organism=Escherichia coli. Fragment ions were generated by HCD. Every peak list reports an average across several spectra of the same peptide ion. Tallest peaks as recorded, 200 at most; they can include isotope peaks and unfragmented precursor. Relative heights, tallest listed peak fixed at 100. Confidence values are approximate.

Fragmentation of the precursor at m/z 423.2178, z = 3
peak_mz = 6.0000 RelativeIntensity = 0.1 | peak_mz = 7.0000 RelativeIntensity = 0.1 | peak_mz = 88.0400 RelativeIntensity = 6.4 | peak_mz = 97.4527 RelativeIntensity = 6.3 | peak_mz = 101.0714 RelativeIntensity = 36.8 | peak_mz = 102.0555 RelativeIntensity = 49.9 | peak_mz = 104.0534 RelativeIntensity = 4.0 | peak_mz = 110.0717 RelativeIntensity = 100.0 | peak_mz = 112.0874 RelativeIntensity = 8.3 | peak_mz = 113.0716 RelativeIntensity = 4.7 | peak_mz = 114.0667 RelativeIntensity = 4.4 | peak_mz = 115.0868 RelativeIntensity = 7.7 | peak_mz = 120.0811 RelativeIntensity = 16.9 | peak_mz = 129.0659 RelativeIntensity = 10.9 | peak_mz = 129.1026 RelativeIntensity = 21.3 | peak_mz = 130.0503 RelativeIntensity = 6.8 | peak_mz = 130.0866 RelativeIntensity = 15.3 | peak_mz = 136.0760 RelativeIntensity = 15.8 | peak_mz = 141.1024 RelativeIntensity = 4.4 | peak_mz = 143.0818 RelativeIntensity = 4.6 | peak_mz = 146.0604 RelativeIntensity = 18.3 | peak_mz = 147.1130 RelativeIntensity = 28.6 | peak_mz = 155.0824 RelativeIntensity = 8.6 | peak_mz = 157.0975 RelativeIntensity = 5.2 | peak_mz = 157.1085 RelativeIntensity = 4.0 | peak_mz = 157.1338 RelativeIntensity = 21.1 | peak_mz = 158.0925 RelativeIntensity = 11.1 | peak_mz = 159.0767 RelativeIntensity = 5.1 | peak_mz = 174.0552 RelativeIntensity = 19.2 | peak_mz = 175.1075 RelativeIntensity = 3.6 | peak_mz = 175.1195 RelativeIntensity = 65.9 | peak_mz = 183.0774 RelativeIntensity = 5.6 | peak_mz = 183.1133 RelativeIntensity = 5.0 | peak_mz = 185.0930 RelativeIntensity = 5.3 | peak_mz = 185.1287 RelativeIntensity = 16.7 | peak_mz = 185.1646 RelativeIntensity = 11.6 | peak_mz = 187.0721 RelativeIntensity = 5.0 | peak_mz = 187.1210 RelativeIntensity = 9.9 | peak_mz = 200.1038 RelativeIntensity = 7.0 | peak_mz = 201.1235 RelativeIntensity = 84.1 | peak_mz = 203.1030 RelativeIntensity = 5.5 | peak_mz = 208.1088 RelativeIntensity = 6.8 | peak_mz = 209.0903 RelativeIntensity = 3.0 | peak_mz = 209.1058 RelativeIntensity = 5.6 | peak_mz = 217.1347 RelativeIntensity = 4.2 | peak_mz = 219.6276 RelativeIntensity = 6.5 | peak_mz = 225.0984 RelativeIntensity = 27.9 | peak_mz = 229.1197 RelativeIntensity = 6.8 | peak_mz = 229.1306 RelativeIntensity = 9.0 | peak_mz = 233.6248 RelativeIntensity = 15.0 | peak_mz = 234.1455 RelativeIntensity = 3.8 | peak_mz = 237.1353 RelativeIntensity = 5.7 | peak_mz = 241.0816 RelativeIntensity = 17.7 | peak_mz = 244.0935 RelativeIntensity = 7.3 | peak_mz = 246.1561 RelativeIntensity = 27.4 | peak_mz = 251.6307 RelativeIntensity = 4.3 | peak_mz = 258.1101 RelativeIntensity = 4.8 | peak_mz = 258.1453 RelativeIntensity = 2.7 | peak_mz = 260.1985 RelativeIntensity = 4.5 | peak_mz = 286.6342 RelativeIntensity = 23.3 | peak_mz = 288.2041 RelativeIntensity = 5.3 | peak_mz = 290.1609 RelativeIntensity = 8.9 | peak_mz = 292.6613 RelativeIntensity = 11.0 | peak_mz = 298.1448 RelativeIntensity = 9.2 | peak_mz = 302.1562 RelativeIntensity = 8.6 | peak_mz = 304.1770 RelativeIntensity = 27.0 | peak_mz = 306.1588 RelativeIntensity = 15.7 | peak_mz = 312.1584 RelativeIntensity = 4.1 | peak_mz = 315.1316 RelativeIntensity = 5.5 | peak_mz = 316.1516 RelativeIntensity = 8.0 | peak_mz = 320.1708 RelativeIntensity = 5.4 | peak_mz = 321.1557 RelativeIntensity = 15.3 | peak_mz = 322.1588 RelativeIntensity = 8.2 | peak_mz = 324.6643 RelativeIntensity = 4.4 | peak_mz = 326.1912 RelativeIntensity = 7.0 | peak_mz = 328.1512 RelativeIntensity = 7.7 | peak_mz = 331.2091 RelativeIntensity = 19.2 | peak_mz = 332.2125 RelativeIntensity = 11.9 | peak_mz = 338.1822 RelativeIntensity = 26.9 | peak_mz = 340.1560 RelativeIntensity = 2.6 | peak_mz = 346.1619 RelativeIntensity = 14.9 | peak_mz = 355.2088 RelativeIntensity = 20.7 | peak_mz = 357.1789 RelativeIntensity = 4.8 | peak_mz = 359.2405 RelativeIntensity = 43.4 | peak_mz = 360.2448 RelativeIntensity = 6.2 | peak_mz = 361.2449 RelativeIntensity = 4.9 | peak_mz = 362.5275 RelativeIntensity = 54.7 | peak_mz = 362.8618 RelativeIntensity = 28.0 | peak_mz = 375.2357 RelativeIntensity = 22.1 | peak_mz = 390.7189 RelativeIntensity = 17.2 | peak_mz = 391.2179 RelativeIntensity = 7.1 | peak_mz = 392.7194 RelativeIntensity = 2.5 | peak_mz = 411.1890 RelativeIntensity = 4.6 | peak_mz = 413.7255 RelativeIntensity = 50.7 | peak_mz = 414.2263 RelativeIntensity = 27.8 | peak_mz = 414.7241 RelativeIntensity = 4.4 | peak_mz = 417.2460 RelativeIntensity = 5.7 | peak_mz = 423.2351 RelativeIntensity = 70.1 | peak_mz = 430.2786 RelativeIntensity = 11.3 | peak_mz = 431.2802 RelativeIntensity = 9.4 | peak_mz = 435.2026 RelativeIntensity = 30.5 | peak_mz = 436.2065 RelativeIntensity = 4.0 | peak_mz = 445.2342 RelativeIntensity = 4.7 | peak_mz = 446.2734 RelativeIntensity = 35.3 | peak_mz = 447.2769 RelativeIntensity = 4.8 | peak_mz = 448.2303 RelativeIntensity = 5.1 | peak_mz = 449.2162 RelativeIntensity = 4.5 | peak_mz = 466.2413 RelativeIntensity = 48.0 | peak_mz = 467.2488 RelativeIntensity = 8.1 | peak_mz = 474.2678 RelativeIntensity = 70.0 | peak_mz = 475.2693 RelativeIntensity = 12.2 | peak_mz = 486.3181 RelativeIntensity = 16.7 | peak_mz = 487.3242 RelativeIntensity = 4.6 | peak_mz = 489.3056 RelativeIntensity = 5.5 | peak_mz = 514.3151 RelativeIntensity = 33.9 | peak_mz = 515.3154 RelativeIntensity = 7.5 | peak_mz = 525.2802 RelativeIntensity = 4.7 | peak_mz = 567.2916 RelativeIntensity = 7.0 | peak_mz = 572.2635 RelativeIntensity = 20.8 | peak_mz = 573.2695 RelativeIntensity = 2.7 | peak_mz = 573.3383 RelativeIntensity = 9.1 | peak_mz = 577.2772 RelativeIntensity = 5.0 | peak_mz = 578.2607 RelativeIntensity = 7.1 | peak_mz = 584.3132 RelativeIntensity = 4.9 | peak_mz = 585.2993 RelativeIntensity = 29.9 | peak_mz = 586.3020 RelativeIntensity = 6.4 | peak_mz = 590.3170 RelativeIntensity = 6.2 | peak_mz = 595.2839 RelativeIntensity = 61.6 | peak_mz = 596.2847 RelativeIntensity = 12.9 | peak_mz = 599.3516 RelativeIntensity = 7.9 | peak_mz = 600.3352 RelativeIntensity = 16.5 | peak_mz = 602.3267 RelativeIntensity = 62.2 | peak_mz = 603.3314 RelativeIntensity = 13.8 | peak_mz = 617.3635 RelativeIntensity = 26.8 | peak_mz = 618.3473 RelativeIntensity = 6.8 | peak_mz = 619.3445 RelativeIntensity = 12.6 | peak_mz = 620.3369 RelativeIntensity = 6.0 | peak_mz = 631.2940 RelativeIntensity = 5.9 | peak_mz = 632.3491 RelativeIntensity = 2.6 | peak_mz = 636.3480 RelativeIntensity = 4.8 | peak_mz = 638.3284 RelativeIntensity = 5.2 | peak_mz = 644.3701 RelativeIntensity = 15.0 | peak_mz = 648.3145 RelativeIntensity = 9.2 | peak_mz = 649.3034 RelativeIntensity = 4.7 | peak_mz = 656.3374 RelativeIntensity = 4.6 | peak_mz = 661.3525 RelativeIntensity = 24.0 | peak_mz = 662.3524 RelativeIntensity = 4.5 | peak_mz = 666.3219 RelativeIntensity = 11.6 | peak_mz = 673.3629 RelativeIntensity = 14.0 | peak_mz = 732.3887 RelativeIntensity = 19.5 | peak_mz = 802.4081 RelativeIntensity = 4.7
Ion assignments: {"175.1195": "y1 +R", "246.1561": "y2 +A", "359.2405": "y3 +I", "474.2678": "y4 +D", "602.3267": "y5 +Q", "673.3629": "y6 +A", "802.4081": "y7 +E", "225.0984": "b2 +HS", "338.1822": "b3 +L", "466.2413": "b4 +Q", "233.6248": "b4(2+)", "595.2839": "b5 +E", "298.1448": "b5(2+)", "666.3219": "b6 +A", "157.1085": "y1-18", "158.0925": "y1-17", "229.1306": "y2-17", "584.3132": "y5-18", "585.2993": "y5-17", "292.6613": "y5-18(2+)", "656.3374": "y6-17", "320.1708": "b3-18", "448.2303": "b4-18", "449.2162": "b4-17", "577.2772": "b5-18", "578.2607": "b5-17", "648.3145": "b6-18", "567.2916": "a5", "638.3284": "a6", "315.1316": "internal AQD", "357.1789": "internal QDI", "88.0400": "imm. D", "101.0714": "imm. Q", "102.0555": "imm. E", "110.0717": "imm. H", "112.0874": "imm. R-17", "360.2448": "y3 13C", "467.2488": "b4 13C", "475.2693": "y4 13C", "586.3020": "y5-17 13C", "596.2847": "b5 13C", "603.3314": "y5 13C"}
Suggested sequence: HSLQEAQDIAR
ID confidence: 99%
Molecular formula: C52H86N18O19
Monoisotopic mass: 1266.6317 Da
Source protein: S-ribosylhomocysteine lyase (luxS, P45578)
Organism: Escherichia coli
Order not shown by the fragments: H1-S2